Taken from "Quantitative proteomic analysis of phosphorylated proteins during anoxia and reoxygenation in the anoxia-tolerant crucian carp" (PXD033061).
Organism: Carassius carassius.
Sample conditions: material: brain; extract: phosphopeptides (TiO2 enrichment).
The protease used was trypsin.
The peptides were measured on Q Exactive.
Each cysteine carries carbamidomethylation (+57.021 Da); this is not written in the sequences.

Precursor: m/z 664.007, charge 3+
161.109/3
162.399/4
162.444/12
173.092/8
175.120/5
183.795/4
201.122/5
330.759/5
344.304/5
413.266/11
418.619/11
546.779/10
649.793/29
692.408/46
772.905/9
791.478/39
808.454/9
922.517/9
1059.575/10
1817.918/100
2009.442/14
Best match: ATSDADLKEHMVGIIFSR
Confidence: probable
PTMs: none; Calculated mass: 1988.9990 Da; Bond coverage: 6 of 17; Observed mass: 1988.999 Da; Residues whose order the peaks leave open: A1-T2, S3-E9, G13-S17
Fragment matches: y1 at 175.120, y6 at 692.408, y7 at 791.478, y8 at 922.517, y9 at 1059.575, y16 at 1817.918, b2 at 173.092